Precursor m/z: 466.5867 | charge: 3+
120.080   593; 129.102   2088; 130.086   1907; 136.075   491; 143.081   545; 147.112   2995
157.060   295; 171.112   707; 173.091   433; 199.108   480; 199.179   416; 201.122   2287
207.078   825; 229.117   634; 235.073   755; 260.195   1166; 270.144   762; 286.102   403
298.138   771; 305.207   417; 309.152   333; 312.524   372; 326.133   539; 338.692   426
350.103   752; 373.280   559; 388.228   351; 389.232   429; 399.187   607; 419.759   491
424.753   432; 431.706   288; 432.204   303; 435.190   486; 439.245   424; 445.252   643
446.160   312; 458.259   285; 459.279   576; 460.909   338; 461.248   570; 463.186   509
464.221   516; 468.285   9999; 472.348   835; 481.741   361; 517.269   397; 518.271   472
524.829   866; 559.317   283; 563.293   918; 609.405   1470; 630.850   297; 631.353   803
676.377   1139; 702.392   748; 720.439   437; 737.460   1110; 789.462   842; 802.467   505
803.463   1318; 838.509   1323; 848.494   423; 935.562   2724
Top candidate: M[Oxidation]SDIPTQHVLLK (confident, 99%)
Modifications: oxidation on M1
Matched intensity: 73%
Backbone bonds with an ion: 10 of 11
From protein: Piwi domain-containing protein (csr-1, H2KZD5)
Precursor neutral mass: 1396.738 Da
Explained peaks: [(129.102, "y(1)-H2O"), (130.086, "y(1)-NH3"), (147.112, "y(1)"), (171.112, "int PT-CO"), (199.108, "int PT"), (201.122, "int DI-CO"), (207.078, "a(2)"), (229.117, "int DI"), (235.073, "b(2)"), (260.195, "y(2)"), (286.102, "b(3)-CH4SO"), (305.207, "y(5)^2+"), (350.103, "b(3)"), (373.280, "y(3)"), (399.187, "b(4)-CH4SO"), (419.759, "y(7)^2+"), (435.190, "a(4)"), (445.252, "p-CH4SO^3+"), (459.279, "y(8)-H2O^2+"), (460.909, "p-NH3^3+"), (461.248, "p-NH3^3+ 13C"), (463.186, "b(4)"), (464.221, "int PTQH"), (468.285, "y(8)^2+"), (472.348, "y(4)"), (524.829, "y(9)^2+"), (563.293, "int PTQHV"), (609.405, "y(5)"), (676.377, "int PTQHVL"), (720.439, "y(6)-NH3"), (737.460, "y(6)"), (838.509, "y(7)"), (935.562, "y(8)")]

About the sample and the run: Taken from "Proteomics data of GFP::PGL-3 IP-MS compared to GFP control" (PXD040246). This sample is of Caenorhabditis elegans origin. The sample: material: embryos; treatment: heat stress (26 °C); extract: GFP-Trap immunoprecipitation. Cleavage enzyme: trypsin. The measurements used Orbitrap Exploris 480 as the mass spectrometer and HCD for fragmentation.